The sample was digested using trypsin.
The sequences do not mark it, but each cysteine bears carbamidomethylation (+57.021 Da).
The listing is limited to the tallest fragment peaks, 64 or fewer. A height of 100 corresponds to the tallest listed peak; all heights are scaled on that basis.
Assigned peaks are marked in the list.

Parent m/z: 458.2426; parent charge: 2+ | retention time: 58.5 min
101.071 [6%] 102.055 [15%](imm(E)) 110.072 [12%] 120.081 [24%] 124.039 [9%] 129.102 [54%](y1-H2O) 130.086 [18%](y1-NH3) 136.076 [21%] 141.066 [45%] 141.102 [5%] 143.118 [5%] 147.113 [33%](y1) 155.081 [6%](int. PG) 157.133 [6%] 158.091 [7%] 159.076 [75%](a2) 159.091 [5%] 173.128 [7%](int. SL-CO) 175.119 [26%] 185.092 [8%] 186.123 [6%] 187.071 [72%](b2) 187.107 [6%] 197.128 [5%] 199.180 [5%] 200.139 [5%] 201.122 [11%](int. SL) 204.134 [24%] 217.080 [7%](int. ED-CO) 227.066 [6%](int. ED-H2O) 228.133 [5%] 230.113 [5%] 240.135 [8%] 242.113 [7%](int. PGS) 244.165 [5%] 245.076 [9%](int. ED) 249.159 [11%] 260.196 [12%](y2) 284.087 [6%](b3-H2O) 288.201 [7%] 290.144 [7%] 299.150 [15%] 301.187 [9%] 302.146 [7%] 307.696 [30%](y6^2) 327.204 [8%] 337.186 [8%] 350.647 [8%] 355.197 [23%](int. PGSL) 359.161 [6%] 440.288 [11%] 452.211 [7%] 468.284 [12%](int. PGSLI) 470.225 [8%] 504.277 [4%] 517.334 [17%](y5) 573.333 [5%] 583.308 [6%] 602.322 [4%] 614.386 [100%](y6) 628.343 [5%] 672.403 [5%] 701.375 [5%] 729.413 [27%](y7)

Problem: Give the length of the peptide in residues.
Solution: Peptide length = 9 residues.

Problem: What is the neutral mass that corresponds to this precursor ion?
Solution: The expression (m/z − 1.00728) × 2 evaluates to 914.471 Da.

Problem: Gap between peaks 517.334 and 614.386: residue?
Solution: The gap is 97.052, which matches proline (P), residue mass 97.053.

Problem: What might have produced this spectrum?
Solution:
1. GEDPGSLIK (confident, 99%)